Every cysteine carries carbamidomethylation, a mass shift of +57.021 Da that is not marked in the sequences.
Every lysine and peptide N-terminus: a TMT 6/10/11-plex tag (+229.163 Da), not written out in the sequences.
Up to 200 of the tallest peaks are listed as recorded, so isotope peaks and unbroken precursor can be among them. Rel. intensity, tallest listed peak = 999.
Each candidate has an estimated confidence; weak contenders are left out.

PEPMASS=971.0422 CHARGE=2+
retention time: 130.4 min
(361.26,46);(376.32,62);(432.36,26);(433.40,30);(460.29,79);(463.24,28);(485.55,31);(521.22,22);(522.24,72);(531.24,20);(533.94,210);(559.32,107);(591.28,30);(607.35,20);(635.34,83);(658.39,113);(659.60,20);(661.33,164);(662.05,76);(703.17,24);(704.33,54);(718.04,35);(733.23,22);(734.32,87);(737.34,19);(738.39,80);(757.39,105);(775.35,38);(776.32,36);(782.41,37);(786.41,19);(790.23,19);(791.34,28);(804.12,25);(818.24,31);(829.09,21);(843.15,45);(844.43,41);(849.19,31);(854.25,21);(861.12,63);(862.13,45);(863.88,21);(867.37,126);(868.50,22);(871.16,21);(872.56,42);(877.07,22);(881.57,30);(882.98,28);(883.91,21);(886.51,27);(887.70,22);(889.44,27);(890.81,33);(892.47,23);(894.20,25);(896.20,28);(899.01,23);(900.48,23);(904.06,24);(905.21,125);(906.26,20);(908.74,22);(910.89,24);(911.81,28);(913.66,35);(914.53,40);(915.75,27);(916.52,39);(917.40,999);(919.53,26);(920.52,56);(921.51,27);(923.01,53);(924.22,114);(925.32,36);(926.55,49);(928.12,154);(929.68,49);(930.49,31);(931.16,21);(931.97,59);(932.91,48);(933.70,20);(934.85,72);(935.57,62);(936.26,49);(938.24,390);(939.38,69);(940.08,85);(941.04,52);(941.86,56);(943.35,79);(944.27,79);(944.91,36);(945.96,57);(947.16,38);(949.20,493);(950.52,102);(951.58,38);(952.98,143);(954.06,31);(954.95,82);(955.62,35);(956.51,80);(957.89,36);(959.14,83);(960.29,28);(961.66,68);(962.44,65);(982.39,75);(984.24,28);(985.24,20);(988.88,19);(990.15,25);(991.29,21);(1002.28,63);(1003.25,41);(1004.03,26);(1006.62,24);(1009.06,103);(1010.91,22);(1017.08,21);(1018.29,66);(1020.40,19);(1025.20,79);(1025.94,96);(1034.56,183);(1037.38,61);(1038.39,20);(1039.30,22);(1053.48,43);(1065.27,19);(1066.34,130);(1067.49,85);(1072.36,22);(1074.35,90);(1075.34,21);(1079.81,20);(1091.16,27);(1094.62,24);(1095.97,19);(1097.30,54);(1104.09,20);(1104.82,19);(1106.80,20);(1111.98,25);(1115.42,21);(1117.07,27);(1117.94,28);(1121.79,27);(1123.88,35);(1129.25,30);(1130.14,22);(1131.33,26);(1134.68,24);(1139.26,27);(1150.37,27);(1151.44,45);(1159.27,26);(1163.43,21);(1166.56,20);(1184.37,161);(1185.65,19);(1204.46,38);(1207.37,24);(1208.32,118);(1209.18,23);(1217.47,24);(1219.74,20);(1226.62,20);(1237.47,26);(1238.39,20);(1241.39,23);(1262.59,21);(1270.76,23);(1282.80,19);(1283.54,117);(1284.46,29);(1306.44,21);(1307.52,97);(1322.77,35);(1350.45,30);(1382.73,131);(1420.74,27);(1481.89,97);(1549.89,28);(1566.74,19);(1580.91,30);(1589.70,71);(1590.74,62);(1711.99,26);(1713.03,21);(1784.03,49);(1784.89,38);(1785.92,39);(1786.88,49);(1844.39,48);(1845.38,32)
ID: MVVVVSDDYLQSK
Probability: 99%
Chemical formula: C81[13C]8H147N17[15N]2O26S
Precursor error: +0.2 ppm
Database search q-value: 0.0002
Protein: Myeloid differentiation primary response protein MyD88 (MYD88, Q99836)
Taxon: Homo sapiens
Neutral mass: 1940.070 Da
Order not shown by the fragments: none
Fragment annotation: 361.26: b(1) | 376.32: y(1) | 460.29: b(2) | 463.24: y(2) | 531.24: a(3) | 559.32: b(3) | 591.28: y(3) | 658.39: b(4) | 704.33: y(4) | 757.39: b(5) | 844.43: b(6) | 867.37: y(5) | 868.50: y(5) iso1 | 982.39: y(6) | 1074.35: b(8) | 1075.34: b(8) iso1 | 1184.37: y(8) | 1237.47: b(9) | 1238.39: b(9) iso1 | 1283.54: y(9) | 1284.46: y(9) iso1 | 1382.73: y(10) | 1481.89: y(11)

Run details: organism=Homo sapiens. Experimental condition: run type: fraction series; material: hiPSC-derived pancreatic endocrine cells and adult pancreatic islets (mixed in TMT pool); extract: basic pH reversed-phase peptide fraction. Digestion was done with trypsin. The spectra come from Orbitrap Fusion, and fragmentation was by CID. Fragment m/z values are accurate only to about 0.5.